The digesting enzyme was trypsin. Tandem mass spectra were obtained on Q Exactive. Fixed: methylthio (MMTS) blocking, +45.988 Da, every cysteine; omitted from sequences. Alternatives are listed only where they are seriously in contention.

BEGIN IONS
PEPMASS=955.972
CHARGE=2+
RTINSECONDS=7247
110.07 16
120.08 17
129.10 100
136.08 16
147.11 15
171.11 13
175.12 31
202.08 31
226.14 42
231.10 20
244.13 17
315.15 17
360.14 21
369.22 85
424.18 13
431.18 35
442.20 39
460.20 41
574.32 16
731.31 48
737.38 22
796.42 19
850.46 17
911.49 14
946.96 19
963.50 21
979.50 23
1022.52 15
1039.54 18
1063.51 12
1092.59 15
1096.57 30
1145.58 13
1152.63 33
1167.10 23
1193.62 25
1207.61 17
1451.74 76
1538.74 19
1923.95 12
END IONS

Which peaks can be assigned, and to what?
147.11 → y1 +K
574.32 → y5
737.38 → y6 +Y
850.46 → y7 +L
979.50 → y8 +E
1092.59 → y9 +L
1207.61 → y10 +D
1451.74 → y12 +PF
460.20 → b4
129.10 → y1-H2O
946.96 → precursor-H2O 2+
120.08 → imm. F
136.08 → imm. Y

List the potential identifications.
EDKSPFDLELYNEALK (0.99)
Apparently also in the isolation window: TEEAVPSPKPEVMNTVLQNSDLLPPR (3+, m/z 954.50): y1 175.12, b2 231.10, b3 360.14, y3 369.22, b4 431.18, y8 911.49, y10 1152.63